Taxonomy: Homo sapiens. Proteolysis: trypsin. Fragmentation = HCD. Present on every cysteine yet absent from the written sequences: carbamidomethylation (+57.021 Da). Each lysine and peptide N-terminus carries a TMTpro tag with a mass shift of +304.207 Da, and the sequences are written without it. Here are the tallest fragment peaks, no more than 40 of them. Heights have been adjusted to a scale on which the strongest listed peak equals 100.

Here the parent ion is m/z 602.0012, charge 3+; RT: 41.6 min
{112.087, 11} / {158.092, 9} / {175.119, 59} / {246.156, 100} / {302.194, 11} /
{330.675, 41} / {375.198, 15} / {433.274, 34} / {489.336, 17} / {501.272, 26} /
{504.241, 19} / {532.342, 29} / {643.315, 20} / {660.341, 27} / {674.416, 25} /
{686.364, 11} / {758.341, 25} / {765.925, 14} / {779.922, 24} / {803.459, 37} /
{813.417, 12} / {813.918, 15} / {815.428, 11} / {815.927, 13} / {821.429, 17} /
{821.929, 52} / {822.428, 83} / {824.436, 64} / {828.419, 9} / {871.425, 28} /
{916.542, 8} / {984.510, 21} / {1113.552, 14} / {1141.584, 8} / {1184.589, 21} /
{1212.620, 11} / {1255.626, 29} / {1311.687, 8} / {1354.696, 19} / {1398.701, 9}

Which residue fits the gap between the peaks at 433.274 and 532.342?
The separation is 99.068, consistent with valine (V) at residue mass 99.068.

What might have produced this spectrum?
QVAAELLDREEAR
Reliability: confident

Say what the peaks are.
112.087 immonium R-NH3 | 158.092 y(1)-NH3 | 175.119 y(1) | 246.156 y(2) | 330.675 y(5) 2+ | 375.198 y(3) | 433.274 b(1) | 501.272 y(8) 2+ | 504.241 y(4) | 532.342 b(2) | 643.315 y(5)-NH3 | 660.341 y(5) | 674.416 b(4) | 686.364 y(12) 2+ | 758.341 y(6)-NH3 | 779.922 b(11) 2+ | 803.459 b(5) | 871.425 y(7)-NH3 | 916.542 b(6) | 984.510 y(8)-NH3 | 1113.552 y(9)-NH3 | 1184.589 y(10)-NH3 | 1255.626 y(11)-NH3 | 1354.696 y(12)-NH3

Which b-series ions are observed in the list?
b1, b2, b4, b5, b6 and b11.